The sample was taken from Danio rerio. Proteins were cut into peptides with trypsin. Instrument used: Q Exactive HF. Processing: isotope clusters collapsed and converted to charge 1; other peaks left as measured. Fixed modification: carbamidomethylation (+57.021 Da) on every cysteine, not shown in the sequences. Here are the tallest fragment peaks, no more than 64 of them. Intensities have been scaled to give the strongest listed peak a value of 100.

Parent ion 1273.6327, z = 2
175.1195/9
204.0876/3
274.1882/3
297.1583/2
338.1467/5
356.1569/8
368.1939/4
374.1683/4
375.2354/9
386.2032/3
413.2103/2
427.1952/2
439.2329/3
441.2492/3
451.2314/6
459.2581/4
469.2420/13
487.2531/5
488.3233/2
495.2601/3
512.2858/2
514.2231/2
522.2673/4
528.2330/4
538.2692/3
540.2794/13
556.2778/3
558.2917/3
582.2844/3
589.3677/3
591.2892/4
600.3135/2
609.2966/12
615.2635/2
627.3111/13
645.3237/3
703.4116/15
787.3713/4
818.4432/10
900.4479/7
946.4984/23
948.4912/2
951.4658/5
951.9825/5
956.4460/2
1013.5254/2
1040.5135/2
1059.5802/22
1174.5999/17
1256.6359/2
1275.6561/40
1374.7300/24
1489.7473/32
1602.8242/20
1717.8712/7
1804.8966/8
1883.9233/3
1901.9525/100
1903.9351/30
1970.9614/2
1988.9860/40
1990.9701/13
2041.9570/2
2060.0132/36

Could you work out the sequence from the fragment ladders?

Precursor neutral mass is 2545.251 Da (m/z 1273.6327, charge state 2+).

The y-ion series, read from the C-terminus, with a start of 19.018 (water plus a proton):
y1 175.1195: +156.1017 = R
y2 274.1882: +99.0687 = V
y3 375.2354: +101.0472 = T
y4 488.3233: +113.0879 = L/I
y5 589.3677: +101.0444 = T
y6 703.4116: +114.0439 = N
y7 818.4432: +115.0316 = D
y8 946.4984: +128.0552 = Q
y9 1059.5802: +113.0818 = L/I
y10 1174.5999: +115.0197 = D
y11 1275.6561: +101.0562 = T
y12 1374.7300: +99.0739 = V
y13 1489.7473: +115.0173 = D
y14 1602.8242: +113.0769 = L/I
y16 1804.8966: +202.0724 = possibly A + M, or D + S (order not shown)
y17 1901.9525: +97.0559 = P
y18 1988.9860: +87.0335 = S
y19 2060.0132: +71.0272 = A
What remains between the final y ion and the whole peptide (MH+)? 486.24 = residues not identified by this step

b ions, from the N-terminus, starting at a proton (1.007):
b(n) 374.1683: +373.1610 = residues not identified by this step
b(n) 487.2531: +113.0848 = L/I
b(n) 558.2917: +71.0386 = A
b(n) 645.3237: +87.0320 = S

What the steps support is [373.1610]LASP[202.0724]LDVTDLQDNTLTVR; they leave the rest open. I and L are not distinguished.

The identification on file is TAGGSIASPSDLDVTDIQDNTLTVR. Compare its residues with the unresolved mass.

- TAGGS: calculated 373.160, observed 373.1610
- SD: calculated 202.059, observed 202.0724
Total: 2545.251 Da calculated, 2545.251 Da from the precursor.

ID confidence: 99%
Assignments:
175.12 → y1+
274.19 → y2+
375.24 → y3+
488.32 → y4+
589.37 → y5+
703.41 → y6+
818.44 → y7+
946.50 → y8+
1059.58 → y9+
1174.60 → y10+
1275.66 → y11+
1374.73 → y12+
1489.75 → y13+
1602.82 → y14+
1717.87 → y15+
1804.90 → y16+
1901.95 → y17+
951.47 → y17++
1988.99 → y18+
2060.01 → y19+
374.17 → b5+
487.25 → b6+
558.29 → b7+
645.32 → b8+
1883.92 → y17-H2O+
1970.96 → y18-H2O+
356.16 → b5-H2O+
469.24 → b6-H2O+
540.28 → b7-H2O+
627.31 → b8-H2O+
459.26 → a6+
528.23 → PSDLD internal